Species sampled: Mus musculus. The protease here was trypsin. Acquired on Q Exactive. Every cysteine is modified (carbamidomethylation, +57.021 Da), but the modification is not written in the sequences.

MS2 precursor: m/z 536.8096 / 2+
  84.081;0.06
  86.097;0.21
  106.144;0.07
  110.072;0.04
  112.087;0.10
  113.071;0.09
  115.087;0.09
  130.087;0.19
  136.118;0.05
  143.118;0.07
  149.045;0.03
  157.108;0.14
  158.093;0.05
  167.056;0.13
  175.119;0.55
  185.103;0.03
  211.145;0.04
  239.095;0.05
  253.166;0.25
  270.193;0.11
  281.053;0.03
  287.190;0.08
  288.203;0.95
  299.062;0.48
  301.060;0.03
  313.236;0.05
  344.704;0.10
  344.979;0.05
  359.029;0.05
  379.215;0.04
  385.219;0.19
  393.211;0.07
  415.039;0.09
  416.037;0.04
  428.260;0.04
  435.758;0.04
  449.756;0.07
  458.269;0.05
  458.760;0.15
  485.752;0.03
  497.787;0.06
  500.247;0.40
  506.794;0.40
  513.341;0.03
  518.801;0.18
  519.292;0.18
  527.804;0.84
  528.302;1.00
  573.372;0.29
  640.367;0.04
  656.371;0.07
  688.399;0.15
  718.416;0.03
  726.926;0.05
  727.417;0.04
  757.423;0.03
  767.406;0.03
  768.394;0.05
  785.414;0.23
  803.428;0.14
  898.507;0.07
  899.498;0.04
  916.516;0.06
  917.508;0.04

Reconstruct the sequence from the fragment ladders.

A neutral mass of 1071.605 Da follows from the precursor at m/z 536.8096 with charge 2+.

y ladder from the C-terminus, baseline water + proton = 19.018:
y1 175.119: +156.101 = R
y2 288.203: +113.084 = L/I
y? 573.372: +285.169 = unidentified residues
y? 688.399: +115.027 = D
y? 803.428: +115.029 = D
The whole peptide (MH+) lies 269.18 above the last y ion, matching a gap (could be L/I + R, in either order)

The b series is read from the N-terminus and starts from a proton (1.007):
b2 270.193: +269.186 = a gap (could be L/I + R, in either order)
b3 385.219: +115.026 = D
b4 500.247: +115.028 = D
b5 656.371: +156.124 = K(+28.03)
b6 785.414: +129.043 = E
b7 898.507: +113.093 = L/I
Subtracting water and the last b ion from MH+: 156.09 = R

What the steps support is <gap 269.186>DDK(me2)ELR; they leave the rest open. L = Leu or Ile.

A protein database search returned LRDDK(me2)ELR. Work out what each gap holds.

The gap of 269.186 is LR, calculated 269.185.
The peptide's calculated mass is 1071.604 Da.

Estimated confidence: fairly confident, 90%
Assigned peaks:
175.119 → y1
288.203 → y2
573.372 → y4
287.190 → y4^2
688.399 → y5
344.704 → y5^2
803.428 → y6
270.193 → b2
385.219 → b3
500.247 → b4
656.371 → b5
785.414 → b6
393.211 → b6^2
898.507 → b7
449.756 → b7^2
157.108 → y1-18
158.093 → y1-17
253.166 → b2-17
767.406 → b6-18
768.394 → b6-17
757.423 → a6
527.804 → precursor-18^2
528.302 → precursor-17^2
86.097 → immonium L/I
112.087 → immonium R-17